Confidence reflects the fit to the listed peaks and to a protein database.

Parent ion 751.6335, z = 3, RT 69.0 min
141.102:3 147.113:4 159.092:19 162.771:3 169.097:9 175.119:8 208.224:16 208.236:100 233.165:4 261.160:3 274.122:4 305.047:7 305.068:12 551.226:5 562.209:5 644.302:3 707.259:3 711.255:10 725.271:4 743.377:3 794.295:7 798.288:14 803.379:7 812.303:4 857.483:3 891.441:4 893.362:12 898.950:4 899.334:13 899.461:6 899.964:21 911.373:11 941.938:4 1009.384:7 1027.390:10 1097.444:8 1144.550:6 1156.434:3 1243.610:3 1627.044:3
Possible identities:
* C[+39.9949]PPHSYSVWEGATSC[+57.0215]TC[+57.0215]DR - fair
Precursor neutral mass: 2251.879 Da
Identified fragments: 159.092 is Imm-W, 175.119 is y1, 551.226 is y4, 562.209 is b5, 707.259 is b6-H2O, 711.255 is y5, 725.271 is b6, 794.295 is b7-H2O, 798.288 is y6, 812.303 is b7, 893.362 is b8-H2O, 899.334 is y7, 911.373 is b8, 1009.384 is y9-H2O, 1027.390 is y9, 1097.444 is b9, 1156.434 is y10

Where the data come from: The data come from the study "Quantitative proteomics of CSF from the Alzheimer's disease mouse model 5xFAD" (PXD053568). The analysed material came from Mus musculus. Proteins were proteolysed with trypsin. Mass spectrometer Q Exactive HF, fragmentation HCD.